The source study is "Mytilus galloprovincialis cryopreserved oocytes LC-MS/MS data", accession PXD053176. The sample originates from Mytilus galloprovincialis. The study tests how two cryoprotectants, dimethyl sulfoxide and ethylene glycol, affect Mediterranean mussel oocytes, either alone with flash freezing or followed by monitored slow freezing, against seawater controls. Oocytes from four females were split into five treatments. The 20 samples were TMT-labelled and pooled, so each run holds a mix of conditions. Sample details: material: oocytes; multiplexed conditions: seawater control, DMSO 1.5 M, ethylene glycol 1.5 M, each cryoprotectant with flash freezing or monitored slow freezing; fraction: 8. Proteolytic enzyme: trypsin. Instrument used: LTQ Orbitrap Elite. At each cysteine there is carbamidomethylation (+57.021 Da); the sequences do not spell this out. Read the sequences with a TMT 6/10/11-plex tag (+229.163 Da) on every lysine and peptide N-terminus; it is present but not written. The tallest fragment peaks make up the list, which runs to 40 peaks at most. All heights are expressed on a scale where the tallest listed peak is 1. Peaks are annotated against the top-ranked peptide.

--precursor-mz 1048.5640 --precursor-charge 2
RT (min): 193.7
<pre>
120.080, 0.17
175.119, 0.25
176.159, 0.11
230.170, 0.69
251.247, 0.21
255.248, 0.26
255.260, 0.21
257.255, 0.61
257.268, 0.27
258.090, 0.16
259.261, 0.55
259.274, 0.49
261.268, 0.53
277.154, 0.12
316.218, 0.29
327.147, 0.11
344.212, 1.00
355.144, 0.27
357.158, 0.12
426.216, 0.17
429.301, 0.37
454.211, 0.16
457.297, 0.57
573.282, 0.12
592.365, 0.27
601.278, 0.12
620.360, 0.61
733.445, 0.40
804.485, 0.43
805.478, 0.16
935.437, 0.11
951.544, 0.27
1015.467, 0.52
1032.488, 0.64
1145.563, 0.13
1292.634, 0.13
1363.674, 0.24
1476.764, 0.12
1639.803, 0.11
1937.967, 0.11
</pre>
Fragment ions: y1 +R at 175.119, y7 at 935.437, y8 +P at 1032.488, y9 +L at 1145.563, y9(2+) at 573.282, y10 +F at 1292.634, y11 +A at 1363.674, y12 +L at 1476.764, y13 +Y at 1639.803, b1 +N at 344.212, b2 +I at 457.297, b3 +Y at 620.360, b4 +L at 733.445, b5 +A at 804.485, b6 +F at 951.544, y8-NH3 at 1015.467, a1 at 316.218, a2 at 429.301, a3 at 592.365, internal-PC at 258.090, internal-IY at 277.154, internal-PPC at 355.144, internal-PCV at 357.158, internal-PPCV at 454.211, internal-PPCVF at 601.278, immonium F at 120.080, cleaved tag at 230.170
Proposed peptide: NIYLAFLPPCVFQER
Confidence in the match: near certain, 99%
Modifications: only the fixed ones
Elemental formula: C96[13C]4H151N22[15N]O24S
Precursor mass error: +0.3 ppm
Share of listed intensity explained: 69%
Backbone bonds with an ion: 9 of 14
Source protein: Uncharacterized protein (MGAL_10B085410, A0A8B6G8K2)
Location: 194-208
Taxon: Mytilus galloprovincialis
Measured neutral mass: 2095.113 Da
Order not fixed by the main ion series: P9-E14